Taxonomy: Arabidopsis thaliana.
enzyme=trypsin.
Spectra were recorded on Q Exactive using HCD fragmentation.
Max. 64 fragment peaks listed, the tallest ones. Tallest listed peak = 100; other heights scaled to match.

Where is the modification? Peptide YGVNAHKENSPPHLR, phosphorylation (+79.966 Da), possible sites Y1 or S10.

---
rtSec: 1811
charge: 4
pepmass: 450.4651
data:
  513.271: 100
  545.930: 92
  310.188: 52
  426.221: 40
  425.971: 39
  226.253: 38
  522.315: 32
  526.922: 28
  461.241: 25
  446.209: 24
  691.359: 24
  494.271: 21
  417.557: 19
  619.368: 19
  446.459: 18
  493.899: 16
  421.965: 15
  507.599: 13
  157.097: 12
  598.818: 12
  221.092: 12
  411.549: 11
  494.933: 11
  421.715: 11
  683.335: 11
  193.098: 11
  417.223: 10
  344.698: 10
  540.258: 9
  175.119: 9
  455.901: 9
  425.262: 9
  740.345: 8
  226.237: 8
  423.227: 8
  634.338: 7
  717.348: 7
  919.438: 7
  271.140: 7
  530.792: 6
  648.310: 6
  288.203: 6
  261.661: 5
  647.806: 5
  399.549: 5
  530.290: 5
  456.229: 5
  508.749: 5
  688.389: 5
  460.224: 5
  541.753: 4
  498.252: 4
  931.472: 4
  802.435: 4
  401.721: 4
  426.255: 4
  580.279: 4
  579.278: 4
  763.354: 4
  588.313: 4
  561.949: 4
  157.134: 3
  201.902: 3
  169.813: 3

The site is S10, that is, YGVNAHKENS[Phospho]PPHLR. The evidence from y12+++ at 493.899, y13+++ at 526.922 and y14+++ at 545.930 fits S10 and not Y1.

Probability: 0.99
Peak labels: internal GV 157.10; y1 175.12; a2 193.10; b2 221.09; y4++ 261.66; internal GVN 271.14; y2 288.20; y5++ 310.19; y6-H3PO4++ 344.70; y7-H3PO4++ 401.72; y3 425.26; precursor-H3PO4++++ 425.97; precursor-H3PO4++++ M+1 426.22; precursor-NH3++++ 446.21; precursor-NH3++++ M+1 446.46; y12+++ 493.90; y4 522.32; y13+++ 526.92; y9-H3PO4++ 530.29; y9-H3PO4++ M+1 530.79; b10-H3PO4++ 541.75; y14+++ 545.93; y9++ 579.28; y10-H3PO4++ 598.82; y5 619.37; y11-H3PO4++ 634.34; y10++ 647.81; y10++ M+1 648.31; y6-H3PO4 688.39; y12-H3PO4++ 691.36; y12++ 740.35; y7-H3PO4 802.44; y8-H3PO4 931.47